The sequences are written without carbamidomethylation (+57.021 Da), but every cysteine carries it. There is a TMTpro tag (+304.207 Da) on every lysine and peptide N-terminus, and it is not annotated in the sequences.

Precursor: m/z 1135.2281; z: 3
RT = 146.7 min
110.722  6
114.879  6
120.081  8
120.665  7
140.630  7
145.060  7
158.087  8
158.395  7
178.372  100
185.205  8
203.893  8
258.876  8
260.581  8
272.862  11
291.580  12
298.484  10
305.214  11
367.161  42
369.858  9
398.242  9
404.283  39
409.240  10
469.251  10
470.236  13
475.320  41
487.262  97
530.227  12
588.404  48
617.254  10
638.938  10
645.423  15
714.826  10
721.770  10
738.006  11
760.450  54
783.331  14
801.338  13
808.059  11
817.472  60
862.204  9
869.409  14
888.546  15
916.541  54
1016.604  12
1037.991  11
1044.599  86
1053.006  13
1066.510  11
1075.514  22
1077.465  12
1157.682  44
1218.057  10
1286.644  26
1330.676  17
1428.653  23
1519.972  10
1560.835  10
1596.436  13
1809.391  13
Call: VALGDGVQLPPGDYSTTPGGTLFS(ph)TTPGGTR (low, 40%); alternatively VALGDGVQLPPGDYSTTPGGTLFSTT(ph)PGGTR (very low, 30%); alternatively VALGDGVQLPPGDYSTTPGGTLFST(ph)TPGGTR (very low, 15%); alternatively VALGDGVQLPPGDYSTTPGGT(ph)LFSTTPGGTR (very low, 10%)
Protein: Eukaryotic translation initiation factor 4E-binding protein 1 (Eif4ebp1, Q60876) | Position in protein: 20-50 | Species: Mus musculus
Identified fragments for the leading candidate: y5 (487.262) | y14 (1428.653) | y14(2+) (714.826) | b1 (404.283) | b2 (475.320) | b3 (588.404) | b4 (645.423) | b5 (760.450) | b6 (817.472) | b7 (916.541) | b8 (1044.599) | b9 (1157.682) | y5-H2O (469.251) | y5-NH3 (470.236) | y14-H3PO4 (1330.676) | a7 (888.546) | a8 (1016.604) | internal PPGD (367.161) | internal GVQL (398.242) | internal PPGDY (530.227) | internal PPGDYS (617.254) | immonium F (120.081) | tag ion (305.214)

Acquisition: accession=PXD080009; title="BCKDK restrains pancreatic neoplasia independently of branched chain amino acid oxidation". Sample: Mus musculus. Conditions of this sample: material: pancreas tissue; extract: phosphopeptide enrichment (Fe-NTA). The sample was digested using trypsin. Mass spectrometer Orbitrap Fusion Lumos, fragmentation HCD.